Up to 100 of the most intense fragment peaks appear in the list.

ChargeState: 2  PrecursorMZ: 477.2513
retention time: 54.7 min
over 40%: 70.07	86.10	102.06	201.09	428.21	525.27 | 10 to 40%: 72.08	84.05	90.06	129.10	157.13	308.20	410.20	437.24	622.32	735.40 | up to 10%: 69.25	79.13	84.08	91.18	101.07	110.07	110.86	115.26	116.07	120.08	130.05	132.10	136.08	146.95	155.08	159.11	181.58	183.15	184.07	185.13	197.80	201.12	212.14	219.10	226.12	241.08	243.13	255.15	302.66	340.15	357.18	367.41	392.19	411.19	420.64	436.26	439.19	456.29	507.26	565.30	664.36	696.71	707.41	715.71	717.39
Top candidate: QEVAPPLEA
Estimated confidence: very high
Elemental formula: C42H68N10O15 | Theoretical neutral mass: 952.4866 Da | Precursor mass error: +1.6 ppm | Bond coverage: 6 of 8 | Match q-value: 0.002 | Measured neutral mass: 952.488 Da | Order taken from the database: Q1-V3
Fragment matches: Imm-P (70.07); Imm-V (72.08); Imm-E-H2O (84.05); Imm-L/I (86.10); y1 (90.06); a1 (101.07); Imm-E (102.06); y2-H2O (201.09); y2 (219.10); b2-NH3 (241.08); internal-LE (243.13); internal-PPL (308.20); b3-NH3 (340.15); b3 (357.18); b4-H2O (410.20); b4-NH3 (411.19); b4 (428.21); internal-PPLE (437.24); b5-H2O (507.26); b5 (525.27); b6 (622.32); a7 (707.41); b7-H2O (717.39); b7 (735.40)

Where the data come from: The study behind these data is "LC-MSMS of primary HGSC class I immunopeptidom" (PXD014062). The sample originates from Homo sapiens. Survey of the MHC class I immunopeptidome of primary high-grade serous ovarian cancer tumors to find tumor-specific antigens, including those from non-exonic and aberrantly expressed sequences. Each tumor was analysed separately, with some tumors injected twice; there are no treatment or control groups. Peptides analyzed as is, no protease digest. The instrument in this experiment was Q Exactive HF.